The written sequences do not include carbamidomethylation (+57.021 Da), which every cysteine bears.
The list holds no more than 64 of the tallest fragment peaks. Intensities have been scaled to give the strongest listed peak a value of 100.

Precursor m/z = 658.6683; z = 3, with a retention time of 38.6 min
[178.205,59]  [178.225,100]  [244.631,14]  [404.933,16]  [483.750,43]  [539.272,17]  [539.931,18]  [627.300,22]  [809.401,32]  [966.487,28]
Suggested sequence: GISVHISNAEPK(gg)HNSNR (0.60)
Labelled peaks:
m/z 483.75: y7++
m/z 539.27: y8-H2O++
m/z 627.30: y5
m/z 809.40: y13++
m/z 966.49: y7

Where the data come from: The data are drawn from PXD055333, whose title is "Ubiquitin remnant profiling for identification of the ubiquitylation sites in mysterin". The sample comes from Homo sapiens. Conditions of this sample: strain: HEK293T; material: cells; genotype: mysterin RING finger and RZ finger mutant (H4014N/H4509A) overexpression; extract: K-ε-GG ubiquitin remnant peptide enrichment. The proteins were cleaved with trypsin. Instrument: Orbitrap Fusion Lumos (fragmentation by HCD).